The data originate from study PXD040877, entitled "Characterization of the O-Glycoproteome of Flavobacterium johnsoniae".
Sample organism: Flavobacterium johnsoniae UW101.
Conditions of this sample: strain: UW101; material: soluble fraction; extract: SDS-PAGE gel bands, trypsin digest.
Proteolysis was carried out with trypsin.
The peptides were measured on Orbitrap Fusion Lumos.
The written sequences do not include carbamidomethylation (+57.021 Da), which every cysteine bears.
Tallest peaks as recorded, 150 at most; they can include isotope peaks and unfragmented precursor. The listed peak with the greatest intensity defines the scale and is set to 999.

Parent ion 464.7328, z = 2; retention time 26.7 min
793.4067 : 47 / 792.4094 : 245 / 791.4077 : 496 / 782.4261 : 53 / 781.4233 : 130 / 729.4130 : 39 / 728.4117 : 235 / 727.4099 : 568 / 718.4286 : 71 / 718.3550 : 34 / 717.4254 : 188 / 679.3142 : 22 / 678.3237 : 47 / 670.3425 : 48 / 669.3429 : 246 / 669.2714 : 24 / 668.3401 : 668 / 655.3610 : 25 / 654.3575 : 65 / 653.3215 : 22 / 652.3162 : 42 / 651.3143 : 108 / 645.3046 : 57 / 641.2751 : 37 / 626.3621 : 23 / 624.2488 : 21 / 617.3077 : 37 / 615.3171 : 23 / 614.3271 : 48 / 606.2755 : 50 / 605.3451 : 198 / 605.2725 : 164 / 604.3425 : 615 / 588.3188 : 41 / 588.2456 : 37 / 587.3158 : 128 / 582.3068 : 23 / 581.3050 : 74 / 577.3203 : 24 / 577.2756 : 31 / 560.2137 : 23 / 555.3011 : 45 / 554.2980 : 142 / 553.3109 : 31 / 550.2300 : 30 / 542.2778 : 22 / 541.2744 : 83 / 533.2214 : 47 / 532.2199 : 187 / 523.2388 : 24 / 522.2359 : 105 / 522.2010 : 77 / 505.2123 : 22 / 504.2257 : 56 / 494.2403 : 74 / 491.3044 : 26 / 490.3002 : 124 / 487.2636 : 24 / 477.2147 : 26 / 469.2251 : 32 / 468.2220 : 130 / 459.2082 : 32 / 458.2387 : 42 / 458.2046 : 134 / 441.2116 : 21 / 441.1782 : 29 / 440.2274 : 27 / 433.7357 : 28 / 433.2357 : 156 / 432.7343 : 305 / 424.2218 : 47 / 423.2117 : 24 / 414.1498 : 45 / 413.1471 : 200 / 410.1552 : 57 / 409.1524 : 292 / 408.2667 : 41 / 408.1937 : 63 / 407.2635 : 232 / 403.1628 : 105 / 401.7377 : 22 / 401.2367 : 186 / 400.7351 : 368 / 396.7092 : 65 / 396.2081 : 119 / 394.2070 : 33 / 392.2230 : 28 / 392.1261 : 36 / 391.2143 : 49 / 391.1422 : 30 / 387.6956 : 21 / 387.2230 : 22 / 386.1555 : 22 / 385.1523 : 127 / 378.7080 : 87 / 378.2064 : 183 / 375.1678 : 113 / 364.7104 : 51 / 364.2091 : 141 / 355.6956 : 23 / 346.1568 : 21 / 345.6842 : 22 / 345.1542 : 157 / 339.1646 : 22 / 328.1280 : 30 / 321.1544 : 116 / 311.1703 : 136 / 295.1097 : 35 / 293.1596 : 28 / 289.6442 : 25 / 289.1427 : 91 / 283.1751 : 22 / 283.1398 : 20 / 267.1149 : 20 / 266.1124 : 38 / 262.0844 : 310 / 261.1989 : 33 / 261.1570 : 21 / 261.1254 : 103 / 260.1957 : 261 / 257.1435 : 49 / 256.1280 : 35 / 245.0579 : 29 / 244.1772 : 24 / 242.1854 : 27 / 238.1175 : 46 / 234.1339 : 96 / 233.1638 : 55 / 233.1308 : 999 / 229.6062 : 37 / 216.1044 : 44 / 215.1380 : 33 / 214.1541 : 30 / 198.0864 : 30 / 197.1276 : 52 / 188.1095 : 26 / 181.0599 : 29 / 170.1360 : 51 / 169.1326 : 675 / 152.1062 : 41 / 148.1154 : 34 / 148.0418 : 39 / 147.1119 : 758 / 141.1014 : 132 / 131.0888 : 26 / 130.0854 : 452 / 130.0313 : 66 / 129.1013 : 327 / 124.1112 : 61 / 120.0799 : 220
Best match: M(ox)INM(ox)FIK
Probability correct: 0.99
Chemical formula: C41H69N9O11S2 | Calculated mass: 927.4558 Da | Mass error: -5.1 ppm | Intensity explained: 52% | From protein: Cell shape-determining protein MreB (mreB, A5FJX8)
Assigned peaks: a2 at 233.1308 | y1 at 147.1119 | y5 at 668.3401 | y5-CH4SO at 604.3425 | y1-NH3 at 130.0854 | y1-H2O at 129.1013 | parent-CH4SO++ at 432.7343 | int NM(ox)F at 409.1524 | y2 at 260.1957 | y5 isotope at 669.3429 | y3 at 407.2635 | immonium F at 120.0799 | y5-CH4SO isotope at 605.3451 | y6-CH4SO at 717.4254 | b5-CH4SO at 605.2725 | parent-CH4SO++ isotope at 433.2357 | y4 at 554.2980 | b3-CH4SO at 311.1703 | b4-CH4SO at 458.2046 | y6 at 781.4233 | y4-CH4SO at 490.3002 | b3 at 375.1678 | y5-NH3 at 651.3143 | int INM(ox)F at 522.2359 | b2 at 261.1254 | a2 isotope at 234.1339 | b4 at 522.2010 | y6-CH4SO isotope at 718.4286 | int M(ox)FI at 408.1937 | int NM(ox)F isotope at 410.1552 | y6 isotope at 782.4261 | b2-CH4SO at 197.1276 | b5-CH4SO isotope at 606.2755 | y6++ at 391.2143 | y5 2nd isotope at 670.3425 | y4 isotope at 555.3011 | y5-NH3 isotope at 652.3162 | y3 isotope at 408.2667 | a5 at 641.2751 | y1 isotope at 148.1154 | b6-CH4SO at 718.3550 | y2 isotope at 261.1989 | b4-CH4SO isotope at 459.2082 | parent-CH4SO++ 2nd isotope at 433.7357 | y2-H2O at 242.1854 | y4-CH4SO isotope at 491.3044 | y1-NH3 isotope at 131.0888 | b5 at 669.2714 | int INM(ox)F isotope at 523.2388 | y5-NH3 2nd isotope at 653.3215